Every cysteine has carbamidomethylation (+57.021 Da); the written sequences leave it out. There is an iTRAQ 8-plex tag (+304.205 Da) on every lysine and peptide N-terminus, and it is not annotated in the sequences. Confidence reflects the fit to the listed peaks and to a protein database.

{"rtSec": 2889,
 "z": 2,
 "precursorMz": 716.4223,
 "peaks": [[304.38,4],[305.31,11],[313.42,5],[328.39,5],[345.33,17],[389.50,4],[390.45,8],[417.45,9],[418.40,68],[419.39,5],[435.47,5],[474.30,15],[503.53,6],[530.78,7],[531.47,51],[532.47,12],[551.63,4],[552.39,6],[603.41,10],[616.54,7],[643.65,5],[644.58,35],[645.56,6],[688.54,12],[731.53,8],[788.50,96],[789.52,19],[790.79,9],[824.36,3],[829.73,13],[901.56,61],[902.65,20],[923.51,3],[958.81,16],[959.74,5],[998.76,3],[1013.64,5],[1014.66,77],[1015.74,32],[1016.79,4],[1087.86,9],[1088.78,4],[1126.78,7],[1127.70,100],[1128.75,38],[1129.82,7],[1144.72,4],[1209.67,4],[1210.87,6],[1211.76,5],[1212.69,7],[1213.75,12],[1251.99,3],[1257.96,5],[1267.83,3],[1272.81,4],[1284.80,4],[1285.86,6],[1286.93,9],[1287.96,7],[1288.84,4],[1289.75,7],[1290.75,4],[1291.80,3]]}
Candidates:
1. LLLGQEEGLR	firm, 99%
PTMs: only the fixed ones
Molecular formula: C56[13C]7H110N17[15N]O19
Precursor error: -6.9 ppm
Matched intensity: 79%
Backbone bonds with an ion: 9 of 9
Stretches of unproven order: none
Fragment assignments:
328.39 y3-NH3
345.33 y3
390.45 a1
418.40 b1
419.39 b1+i
474.30 y4
503.53 a2
531.47 b2
532.47 b2+i
603.41 y5
616.54 a3
644.58 b3
645.56 b3+i
731.53 y6
788.50 y7
789.52 y7+i
829.73 b5
901.56 y8
902.65 y8+i
958.81 b6
959.74 b6+i
1014.66 y9
1015.74 y9+i
1087.86 b7
1088.78 b7+i
1126.78 b8-H2O
1127.70 b8-NH3
1128.75 b8-NH3+i
1144.72 b8
1257.96 b9

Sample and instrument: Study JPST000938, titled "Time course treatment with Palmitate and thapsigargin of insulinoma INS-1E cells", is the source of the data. Species of origin: Rattus rattus. The sample: material: INS-1E insulinoma cells; strain: INS-1E. Enzyme: trypsin. Instrument: LTQ Orbitrap Velos, CID. Fragment m/z values are accurate only to about 0.5.